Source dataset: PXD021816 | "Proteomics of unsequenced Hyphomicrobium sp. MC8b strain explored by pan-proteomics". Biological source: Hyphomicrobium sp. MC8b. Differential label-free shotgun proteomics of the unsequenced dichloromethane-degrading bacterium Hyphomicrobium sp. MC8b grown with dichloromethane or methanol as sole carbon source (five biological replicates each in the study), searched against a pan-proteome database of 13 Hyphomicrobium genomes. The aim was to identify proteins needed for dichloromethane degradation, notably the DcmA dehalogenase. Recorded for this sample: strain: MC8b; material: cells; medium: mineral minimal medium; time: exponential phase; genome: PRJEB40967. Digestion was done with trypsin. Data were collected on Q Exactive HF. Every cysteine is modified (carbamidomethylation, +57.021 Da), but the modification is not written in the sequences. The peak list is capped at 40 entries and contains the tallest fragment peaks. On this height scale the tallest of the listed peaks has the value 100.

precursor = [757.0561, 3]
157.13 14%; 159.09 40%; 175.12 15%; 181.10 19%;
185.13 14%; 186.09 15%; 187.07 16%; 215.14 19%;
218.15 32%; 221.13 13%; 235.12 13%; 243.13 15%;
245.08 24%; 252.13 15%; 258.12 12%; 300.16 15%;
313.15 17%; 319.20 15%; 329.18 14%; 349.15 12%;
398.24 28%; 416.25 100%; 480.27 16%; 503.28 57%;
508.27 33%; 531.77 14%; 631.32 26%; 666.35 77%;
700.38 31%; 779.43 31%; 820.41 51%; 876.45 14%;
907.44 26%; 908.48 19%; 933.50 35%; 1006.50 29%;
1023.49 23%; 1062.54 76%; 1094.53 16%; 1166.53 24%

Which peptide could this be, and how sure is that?
WAIHPSQIELAN[+0.9840]EIYSPTAK
Estimated probability: 0.98

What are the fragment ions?
157.13 = internal AI-CO | 159.09 = Imm-W | 185.13 = internal AI | 187.07 = internal AN[+0.9840] | 215.14 = internal IE-CO | 218.15 = y2 | 235.12 = internal HP | 243.13 = internal IE | 245.08 = internal N[+0.9840]E | 258.12 = b2 | 300.16 = internal LAN[+0.9840] | 313.15 = internal PSQ | 319.20 = y3 | 329.18 = internal SQI | 398.24 = y4-H2O | 416.25 = y4 | 480.27 = a4 | 503.28 = y5 | 508.27 = b4 | 531.77 = b9(2+) | 666.35 = y6 | 779.43 = y7 | 820.41 = b7 | 908.48 = y8 | 933.50 = b8 | 1023.49 = y9 | 1062.54 = b9 | 1094.53 = y10

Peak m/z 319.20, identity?
You are looking at y3 at m/z 319.20, which corresponds to the last 3 residues (TAK), charge 1+.